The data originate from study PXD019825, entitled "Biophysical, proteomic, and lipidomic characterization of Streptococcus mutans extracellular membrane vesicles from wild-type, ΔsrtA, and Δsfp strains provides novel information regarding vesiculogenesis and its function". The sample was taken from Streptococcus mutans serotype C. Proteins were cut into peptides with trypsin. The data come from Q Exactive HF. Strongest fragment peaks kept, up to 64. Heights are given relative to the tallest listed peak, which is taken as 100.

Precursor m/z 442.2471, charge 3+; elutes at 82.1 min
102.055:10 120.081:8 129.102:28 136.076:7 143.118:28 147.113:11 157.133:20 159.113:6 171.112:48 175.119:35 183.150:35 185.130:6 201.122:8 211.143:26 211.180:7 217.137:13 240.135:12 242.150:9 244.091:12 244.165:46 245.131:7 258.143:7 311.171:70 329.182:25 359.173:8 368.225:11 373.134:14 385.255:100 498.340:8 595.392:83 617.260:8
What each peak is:
175.12  y1
385.26  y3
498.34  y4
595.39  y5
245.13  b2
359.17  b3
617.26  b5
368.23  y3-NH3
217.14  a2
373.13  int. NEE
102.06  Imm-E
Top hit: MINEELPLPLR (confidence 99%)
Calculated mass: 1323.7221 Da
Error: -2.0 ppm
Explained intensity: 41%
Cleavages seen: 7 of 10
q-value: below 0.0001
From protein: Guanylate kinase (gmk, Q8DVK6)
Position in protein: 200-210
Neutral mass: 1323.719 Da
Order not fixed by the main ion series: M1-I2, P9-L10